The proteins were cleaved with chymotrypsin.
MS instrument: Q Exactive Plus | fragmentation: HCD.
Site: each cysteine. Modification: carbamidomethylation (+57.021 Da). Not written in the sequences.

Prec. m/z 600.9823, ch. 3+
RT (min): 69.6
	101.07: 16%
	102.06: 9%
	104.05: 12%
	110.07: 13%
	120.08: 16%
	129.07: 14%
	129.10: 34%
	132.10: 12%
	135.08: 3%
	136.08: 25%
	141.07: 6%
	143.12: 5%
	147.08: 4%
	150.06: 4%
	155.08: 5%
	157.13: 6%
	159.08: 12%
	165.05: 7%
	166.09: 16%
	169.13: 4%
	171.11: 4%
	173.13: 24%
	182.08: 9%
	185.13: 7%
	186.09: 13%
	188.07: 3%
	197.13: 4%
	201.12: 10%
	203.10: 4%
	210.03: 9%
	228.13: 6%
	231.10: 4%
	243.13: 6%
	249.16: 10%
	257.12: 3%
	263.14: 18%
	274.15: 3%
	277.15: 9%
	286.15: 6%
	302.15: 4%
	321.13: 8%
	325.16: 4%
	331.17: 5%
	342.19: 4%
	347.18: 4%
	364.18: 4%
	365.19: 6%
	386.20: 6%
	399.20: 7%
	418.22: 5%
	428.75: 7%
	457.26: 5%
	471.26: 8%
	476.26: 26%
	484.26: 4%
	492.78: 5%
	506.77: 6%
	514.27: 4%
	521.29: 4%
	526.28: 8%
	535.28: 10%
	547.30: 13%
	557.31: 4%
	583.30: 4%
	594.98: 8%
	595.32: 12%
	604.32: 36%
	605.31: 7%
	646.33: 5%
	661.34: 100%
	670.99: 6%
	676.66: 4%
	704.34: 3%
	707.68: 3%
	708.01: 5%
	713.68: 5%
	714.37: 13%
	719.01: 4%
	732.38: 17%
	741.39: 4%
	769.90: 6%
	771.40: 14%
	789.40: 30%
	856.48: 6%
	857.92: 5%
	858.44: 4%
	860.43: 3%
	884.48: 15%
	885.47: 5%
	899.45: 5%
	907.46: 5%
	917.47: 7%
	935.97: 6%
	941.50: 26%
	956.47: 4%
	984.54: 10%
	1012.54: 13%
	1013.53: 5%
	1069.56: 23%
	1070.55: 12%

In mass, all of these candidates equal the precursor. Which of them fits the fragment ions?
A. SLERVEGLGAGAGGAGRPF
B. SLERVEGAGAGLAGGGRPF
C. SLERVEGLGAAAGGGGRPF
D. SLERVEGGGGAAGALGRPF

A (SLERVEGLGAGAGGAGRPF). Matches (b and y ions) = 23 for A, 12 for B, 16 for C and 8 for D.

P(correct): 99%
Assignments: 101.07 int GA-CO, 102.06 E immonium, 120.08 F immonium, 129.07 int GA, 143.12 int GL-CO, 166.09 y1, 171.11 int GL, 173.13 a2, 186.09 int GAG, 201.12 b2, 228.13 int GLG, 243.13 int LE, 257.12 int GAGA, 263.14 y2, 274.15 y5++, 286.15 int ER, 331.17 y7++, 342.19 int GAGR, 386.20 b7++, 471.26 b9++, 476.26 y4, 506.77 b10++, 526.28 b11-H2O++, 535.28 b11++, 547.30 y5, 594.98 parent-H2O+++, 595.32 parent-H2O+++ isotope, 604.32 y6, 661.34 y7, 714.37 b6, 732.38 y8, 769.90 b17++, 771.40 b7, 789.40 y9, 884.48 b8, 917.47 y11, 941.50 b9, 984.54 a10, 1012.54 b10, 1069.56 b11